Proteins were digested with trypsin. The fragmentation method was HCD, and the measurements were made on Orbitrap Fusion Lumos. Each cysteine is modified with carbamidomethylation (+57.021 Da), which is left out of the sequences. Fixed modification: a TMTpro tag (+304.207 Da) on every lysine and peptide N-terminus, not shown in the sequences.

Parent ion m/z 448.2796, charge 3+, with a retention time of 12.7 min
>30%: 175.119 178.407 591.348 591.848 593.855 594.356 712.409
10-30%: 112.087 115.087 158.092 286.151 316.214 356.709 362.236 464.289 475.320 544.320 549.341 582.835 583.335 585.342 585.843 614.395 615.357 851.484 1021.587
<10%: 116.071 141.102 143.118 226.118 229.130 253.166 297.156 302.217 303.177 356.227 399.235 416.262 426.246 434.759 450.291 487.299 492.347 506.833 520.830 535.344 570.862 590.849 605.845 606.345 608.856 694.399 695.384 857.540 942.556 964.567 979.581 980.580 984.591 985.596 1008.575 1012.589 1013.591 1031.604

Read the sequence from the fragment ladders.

With m/z 448.2796 and charge 3+, the precursor has a neutral mass of 1341.817 Da.

In the y series, reading runs from the C-terminus and begins at water plus a proton (19.018):
y1 175.119: +156.101 = R
y? 303.177: +128.058 = possibly Q, or A + G (order not shown)
y? 416.262: +113.085 = L/I
y? 487.299: +71.037 = A
y? 544.320: +57.021 = G
y? 615.357: +71.037 = A
y? 712.409: +97.052 = P
From: last y ion; to: whole peptide (MH+); difference: 630.42 = a gap, left open

Reading from the N-terminal end, the b series starts at a proton (1.007):
b1 362.236: +361.229 = G with the terminal +304.21
b2 475.320: +113.084 = L/I

The complement of y 712.409 lies 156.10 from b 475.320: R

What the steps support is GLRPAGAL<128.058>R; they leave the rest open. Mass does not tell L from I, so L stands for either.

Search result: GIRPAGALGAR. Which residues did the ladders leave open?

GA accounts for the 128.058 gap (calc. 128.059).
Peptide mass: 1341.817 Da (calculated).

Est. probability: 99%
Peak identities: 712.409 is y8 | 175.119 is y1 | 549.341 is b9²⁺ | 544.320 is y6 | 158.092 is y1-NH3 | 362.236 is b1 | 614.395 is b3-NH3 | 615.357 is y7 | 851.484 is y9-NH3 | 475.320 is b2 | 464.289 is b7²⁺ | 286.151 is y3-NH3 | 316.214 is b3²⁺ | 356.709 is y8²⁺ | 112.087 is imm R-NH3 | 229.130 is y2-NH3 | 695.384 is y8-NH3 | 297.156 is int(PAGA) | 416.262 is y4 | 399.235 is y4-NH3 | 964.567 is y10-NH3 | 426.246 is y9-NH3²⁺ | 303.177 is y3 | 520.830 is b8²⁺ | 487.299 is y5 | 356.227 is b4-NH3²⁺ | 434.759 is y9²⁺ | 226.118 is int(PAG)